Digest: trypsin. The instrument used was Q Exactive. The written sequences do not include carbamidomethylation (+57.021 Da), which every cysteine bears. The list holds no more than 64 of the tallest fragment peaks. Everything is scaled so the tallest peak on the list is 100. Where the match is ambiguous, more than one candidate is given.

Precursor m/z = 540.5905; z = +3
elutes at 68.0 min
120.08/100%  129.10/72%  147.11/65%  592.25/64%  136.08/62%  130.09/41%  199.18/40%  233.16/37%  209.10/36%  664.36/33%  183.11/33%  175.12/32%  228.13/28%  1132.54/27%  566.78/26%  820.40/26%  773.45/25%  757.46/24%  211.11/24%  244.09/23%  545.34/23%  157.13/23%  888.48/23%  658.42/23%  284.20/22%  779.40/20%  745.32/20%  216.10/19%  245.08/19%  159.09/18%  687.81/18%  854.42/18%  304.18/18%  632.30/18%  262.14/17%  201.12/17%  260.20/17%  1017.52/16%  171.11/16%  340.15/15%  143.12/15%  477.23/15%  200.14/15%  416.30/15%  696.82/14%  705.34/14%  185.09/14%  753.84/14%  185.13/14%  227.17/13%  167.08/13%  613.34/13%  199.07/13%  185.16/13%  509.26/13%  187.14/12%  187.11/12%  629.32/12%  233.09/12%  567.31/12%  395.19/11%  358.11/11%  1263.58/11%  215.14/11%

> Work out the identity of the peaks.
y1 147.11, y2 260.20, y3 416.30, y4 545.34, y5 658.42, y6 773.45, y7 888.48, y8 1017.52, y8(2+) 509.26, y9 1132.54, y9(2+) 566.78, y10 1263.58, y10(2+) 632.30, y11(2+) 696.82, y12(2+) 753.84, b2 228.13, y1-H2O 129.10, y1-NH3 130.09, y11-H2O(2+) 687.81, y12-NH3(2+) 745.32, b2-NH3 211.11, b3-NH3 340.15, a2 200.14

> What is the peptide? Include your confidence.
- LNEMDEDDLERLK - 99%

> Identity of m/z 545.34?
The ion observed at m/z 545.34 is y4. It represents the last 4 residues (ERLK), charge 1+.

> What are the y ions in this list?
y1, y2, y3, y4, y5, y6, y7, y8, y9, y10, y11 and y12.